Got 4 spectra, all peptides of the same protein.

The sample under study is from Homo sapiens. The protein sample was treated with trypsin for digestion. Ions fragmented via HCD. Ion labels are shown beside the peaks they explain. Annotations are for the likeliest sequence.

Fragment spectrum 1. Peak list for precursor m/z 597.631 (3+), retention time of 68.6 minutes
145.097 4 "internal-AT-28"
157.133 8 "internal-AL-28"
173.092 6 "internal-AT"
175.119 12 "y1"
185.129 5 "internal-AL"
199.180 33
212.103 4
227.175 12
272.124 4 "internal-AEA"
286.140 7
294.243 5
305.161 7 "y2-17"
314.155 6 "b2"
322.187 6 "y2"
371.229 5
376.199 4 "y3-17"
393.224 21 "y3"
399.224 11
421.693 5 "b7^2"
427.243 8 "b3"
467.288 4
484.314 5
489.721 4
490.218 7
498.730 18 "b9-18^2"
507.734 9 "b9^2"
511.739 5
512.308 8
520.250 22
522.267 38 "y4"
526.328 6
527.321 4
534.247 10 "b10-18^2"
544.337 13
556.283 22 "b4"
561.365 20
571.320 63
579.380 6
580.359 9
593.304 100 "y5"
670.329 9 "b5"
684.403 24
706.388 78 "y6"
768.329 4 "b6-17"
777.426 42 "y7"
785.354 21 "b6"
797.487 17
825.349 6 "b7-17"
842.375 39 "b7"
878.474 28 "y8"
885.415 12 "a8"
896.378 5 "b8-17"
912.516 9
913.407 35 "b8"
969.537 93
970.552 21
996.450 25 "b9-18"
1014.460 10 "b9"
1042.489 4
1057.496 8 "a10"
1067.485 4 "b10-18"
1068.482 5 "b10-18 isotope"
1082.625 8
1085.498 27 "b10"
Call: (carb)-NRLENDGATALAEAFR (high, 99%)

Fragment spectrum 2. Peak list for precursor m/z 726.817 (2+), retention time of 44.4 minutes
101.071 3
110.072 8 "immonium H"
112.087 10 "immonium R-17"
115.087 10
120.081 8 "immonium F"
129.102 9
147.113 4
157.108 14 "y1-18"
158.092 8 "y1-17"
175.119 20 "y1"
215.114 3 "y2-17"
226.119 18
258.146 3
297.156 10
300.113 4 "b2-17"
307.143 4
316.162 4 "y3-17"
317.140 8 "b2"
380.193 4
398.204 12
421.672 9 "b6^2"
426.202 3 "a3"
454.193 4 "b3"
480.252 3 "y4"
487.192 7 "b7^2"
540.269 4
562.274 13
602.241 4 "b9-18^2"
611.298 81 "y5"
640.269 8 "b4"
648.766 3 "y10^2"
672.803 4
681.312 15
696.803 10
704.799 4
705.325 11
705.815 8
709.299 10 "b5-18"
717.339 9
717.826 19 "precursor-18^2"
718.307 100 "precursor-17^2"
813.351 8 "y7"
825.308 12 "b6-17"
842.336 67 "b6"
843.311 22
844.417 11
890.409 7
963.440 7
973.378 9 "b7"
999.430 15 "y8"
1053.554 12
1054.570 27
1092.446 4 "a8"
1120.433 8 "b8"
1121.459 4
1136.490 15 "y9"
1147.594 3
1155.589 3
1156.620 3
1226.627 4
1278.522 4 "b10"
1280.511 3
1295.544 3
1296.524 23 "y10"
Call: RC(cam)HWSDMFTGR (high, 99%)

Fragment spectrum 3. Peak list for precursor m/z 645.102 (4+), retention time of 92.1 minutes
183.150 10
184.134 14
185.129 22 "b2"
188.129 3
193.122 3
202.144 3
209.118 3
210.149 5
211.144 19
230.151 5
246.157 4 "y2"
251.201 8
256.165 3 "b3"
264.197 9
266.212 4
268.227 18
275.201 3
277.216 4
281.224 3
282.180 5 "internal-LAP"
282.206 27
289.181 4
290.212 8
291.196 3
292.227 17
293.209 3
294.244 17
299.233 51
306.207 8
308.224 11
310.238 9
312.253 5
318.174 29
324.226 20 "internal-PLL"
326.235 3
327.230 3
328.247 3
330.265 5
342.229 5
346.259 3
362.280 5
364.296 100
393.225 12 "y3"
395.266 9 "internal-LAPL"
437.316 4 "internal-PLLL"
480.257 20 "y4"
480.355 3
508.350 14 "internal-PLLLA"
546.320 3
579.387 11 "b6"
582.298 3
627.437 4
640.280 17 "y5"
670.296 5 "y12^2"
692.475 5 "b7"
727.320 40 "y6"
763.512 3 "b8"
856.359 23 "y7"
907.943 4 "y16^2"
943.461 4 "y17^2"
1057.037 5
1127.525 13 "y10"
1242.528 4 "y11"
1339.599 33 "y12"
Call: ALAPLLLAFVTKPN(deam)SALESC(cam)SFAR (high, 99%)

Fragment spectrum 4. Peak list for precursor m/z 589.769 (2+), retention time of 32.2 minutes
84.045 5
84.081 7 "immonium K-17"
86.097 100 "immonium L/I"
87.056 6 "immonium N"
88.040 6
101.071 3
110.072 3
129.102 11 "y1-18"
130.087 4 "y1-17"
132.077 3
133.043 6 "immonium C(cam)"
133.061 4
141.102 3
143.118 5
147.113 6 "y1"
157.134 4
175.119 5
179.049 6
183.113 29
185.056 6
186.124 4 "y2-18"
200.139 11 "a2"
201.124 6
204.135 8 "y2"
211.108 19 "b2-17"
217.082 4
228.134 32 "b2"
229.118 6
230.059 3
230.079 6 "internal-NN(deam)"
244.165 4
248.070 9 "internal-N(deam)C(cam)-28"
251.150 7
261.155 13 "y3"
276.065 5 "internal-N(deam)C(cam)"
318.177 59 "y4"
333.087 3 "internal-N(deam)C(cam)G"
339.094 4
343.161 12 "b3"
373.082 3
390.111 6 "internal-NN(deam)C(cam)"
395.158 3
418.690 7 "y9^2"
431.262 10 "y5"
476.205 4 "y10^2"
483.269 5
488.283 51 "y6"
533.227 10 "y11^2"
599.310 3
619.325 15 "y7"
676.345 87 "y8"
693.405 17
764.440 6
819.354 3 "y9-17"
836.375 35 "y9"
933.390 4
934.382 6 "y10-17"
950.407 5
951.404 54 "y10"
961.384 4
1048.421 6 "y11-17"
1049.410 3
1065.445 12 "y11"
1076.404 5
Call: LNN(deam)C(cam)GMGIGGGK (high, 99%)

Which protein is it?
Ran GTPase-activating protein 1 (RANGAP1, P46060).

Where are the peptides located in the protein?
RCHWSDMFTGR (81-91), LNNCGMGIGGGK (149-160), NRLENDGATALAEAFR (190-205), ALAPLLLAFVTKPNSALESCSFAR (554-577).

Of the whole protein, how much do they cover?
Coverage by residue: 63 of 587 (11%).